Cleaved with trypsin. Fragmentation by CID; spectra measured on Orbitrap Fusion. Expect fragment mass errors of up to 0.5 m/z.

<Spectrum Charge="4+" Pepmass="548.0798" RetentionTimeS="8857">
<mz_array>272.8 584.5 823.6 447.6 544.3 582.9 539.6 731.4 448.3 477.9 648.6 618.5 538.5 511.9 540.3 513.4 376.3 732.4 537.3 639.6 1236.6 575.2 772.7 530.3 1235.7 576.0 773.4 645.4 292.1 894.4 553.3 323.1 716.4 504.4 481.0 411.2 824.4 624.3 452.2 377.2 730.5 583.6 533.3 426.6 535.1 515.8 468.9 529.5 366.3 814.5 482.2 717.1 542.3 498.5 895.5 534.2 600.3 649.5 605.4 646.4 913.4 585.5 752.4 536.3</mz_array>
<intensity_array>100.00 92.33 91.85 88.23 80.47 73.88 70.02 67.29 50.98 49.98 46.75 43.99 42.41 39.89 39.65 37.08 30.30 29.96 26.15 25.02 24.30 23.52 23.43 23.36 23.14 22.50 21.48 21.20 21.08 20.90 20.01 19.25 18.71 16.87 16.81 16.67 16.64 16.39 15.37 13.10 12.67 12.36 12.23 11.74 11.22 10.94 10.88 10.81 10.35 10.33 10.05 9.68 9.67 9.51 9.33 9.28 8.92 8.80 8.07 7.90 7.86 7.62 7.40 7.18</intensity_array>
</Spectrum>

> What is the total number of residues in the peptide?
Residues: 17.

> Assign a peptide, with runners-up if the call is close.
1. (tmt)-ISSTLYQAAAPVLTPAK(tmt) (firm, 99%)

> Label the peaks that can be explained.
[(272.8, "y3(2+)"), (376.3, "y1"), (477.9, "y7(2+)"), (504.4, "y8-H2O(2+)"), (511.9, "b7(2+)"), (513.4, "y8(2+)"), (538.5, "b8-H2O(2+)"), (544.3, "y3"), (582.9, "b9(2+)"), (584.5, "y10(2+)"), (600.3, "b4-H2O"), (618.5, "b10(2+)"), (645.4, "y4"), (646.4, "y4 iso1"), (648.6, "y11(2+)"), (716.4, "b12(2+)"), (731.4, "b5"), (732.4, "b5 iso1"), (773.4, "b13(2+)"), (814.5, "b14-H2O(2+)"), (823.6, "b14(2+)"), (894.4, "b6"), (895.5, "b6 iso1"), (1235.7, "b10")]